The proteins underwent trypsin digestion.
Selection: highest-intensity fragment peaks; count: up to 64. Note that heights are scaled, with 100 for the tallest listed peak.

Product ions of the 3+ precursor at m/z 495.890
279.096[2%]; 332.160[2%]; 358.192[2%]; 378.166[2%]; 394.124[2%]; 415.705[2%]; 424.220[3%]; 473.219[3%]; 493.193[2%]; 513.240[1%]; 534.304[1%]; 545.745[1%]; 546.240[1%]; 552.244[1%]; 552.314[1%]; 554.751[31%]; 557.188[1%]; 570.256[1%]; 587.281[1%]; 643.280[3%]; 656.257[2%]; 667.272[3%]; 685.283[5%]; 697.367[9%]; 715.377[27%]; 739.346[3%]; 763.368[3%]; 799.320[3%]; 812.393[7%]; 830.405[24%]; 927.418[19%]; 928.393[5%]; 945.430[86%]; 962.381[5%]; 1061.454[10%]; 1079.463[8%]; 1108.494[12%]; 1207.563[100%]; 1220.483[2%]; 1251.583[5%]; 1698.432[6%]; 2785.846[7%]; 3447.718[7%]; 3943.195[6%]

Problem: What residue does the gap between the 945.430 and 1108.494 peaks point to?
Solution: Delta = 163.064; match: tyrosine (Y) (residue mass 163.063).

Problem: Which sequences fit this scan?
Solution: DYVYDDYKYNK (99%)

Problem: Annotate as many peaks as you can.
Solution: y3+ at 424.22; y4+ at 552.31; y5+ at 715.38; y5++ at 358.19; y6+ at 830.41; y6++ at 415.71; y7+ at 945.43; y7++ at 473.22; y8+ at 1108.49; y8++ at 554.75; y9+ at 1207.56; b2+ at 279.10; b3+ at 378.17; b5+ at 656.26; y4-H2O+ at 534.30; y6-H2O+ at 812.39; y7-H2O+ at 927.42; y8-H2O++ at 545.75; y8-NH3++ at 546.24; internal-YDD at 394.12; internal-VYDD at 493.19; internal-YDDY at 557.19; internal-DYKY at 570.26

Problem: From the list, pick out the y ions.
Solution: y3, y4, y5, y6, y7, y8 and y9.